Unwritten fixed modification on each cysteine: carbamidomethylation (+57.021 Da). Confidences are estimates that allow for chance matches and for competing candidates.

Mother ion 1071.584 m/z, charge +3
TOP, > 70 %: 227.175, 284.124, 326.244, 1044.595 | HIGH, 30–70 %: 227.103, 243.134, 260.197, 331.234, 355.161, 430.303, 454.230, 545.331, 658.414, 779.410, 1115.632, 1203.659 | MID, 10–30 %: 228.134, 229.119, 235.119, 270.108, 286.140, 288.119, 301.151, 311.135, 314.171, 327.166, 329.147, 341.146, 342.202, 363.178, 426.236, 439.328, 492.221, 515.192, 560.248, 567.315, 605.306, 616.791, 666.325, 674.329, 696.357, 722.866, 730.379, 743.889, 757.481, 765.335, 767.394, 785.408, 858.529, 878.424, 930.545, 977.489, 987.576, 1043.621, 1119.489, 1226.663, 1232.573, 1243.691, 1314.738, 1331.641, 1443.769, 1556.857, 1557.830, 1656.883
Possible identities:
#1 IIVLPHQELCPEGAVLEAQAGETVLDVALK - firm
Mods: only the fixed ones
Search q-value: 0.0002
From protein: 2Fe-2S ferredoxin (fdx, A0A191W224)
Position in protein: 4-33
Protein's organism: Vibrio anguillarum
Precursor neutral mass: 3211.730 Da
Order taken from the database: P5-E8, P11-G13, L29-K30
Labelled peaks: 260.197 [y2]; 331.234 [y3]; 430.303 [y4]; 545.331 [y5]; 658.414 [y6]; 757.481 [y7]; 858.529 [y8]; 987.576 [y9]; 1044.595 [y10]; 1115.632 [y11]; 1243.691 [y12]; 1314.738 [y13]; 1443.769 [y14]; 1556.857 [y15]; 227.175 [b2]; 326.244 [b3]; 439.328 [b4]; 930.545 [b8]; 1043.621 [b9]; 1203.659 [b10]; 743.889 [b13++]; 779.410 [b14++]; 1656.883 [b15]; 1226.663 [y12-NH3]; 227.103 [internal PE]; 228.134 [internal GAV]; 229.119 [internal LD]; 235.119 [internal PH]; 243.134 [internal EL]; 270.108 [internal GET-H2O]; 284.124 [internal PEG]; 286.140 [internal DVA]; 288.119 [internal GET]; 311.135 [internal EAQ-H2O]; 314.171 [internal LEA]; 329.147 [internal EAQ]; 342.202 [internal VLE]; 355.161 [internal PEGA]; 363.178 [internal PHQ]; 454.230 [internal PEGAV]; 492.221 [internal PHQE]; 567.315 [internal PEGAVL]; 605.306 [internal PHQEL]; 765.335 [internal PHQELC]

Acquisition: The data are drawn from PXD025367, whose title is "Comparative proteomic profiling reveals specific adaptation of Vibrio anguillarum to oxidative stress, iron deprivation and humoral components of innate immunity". Source organism: Vibrio anguillarum. Peptides were produced with trypsin as the protease. How were the spectra acquired? On Q Exactive, using HCD.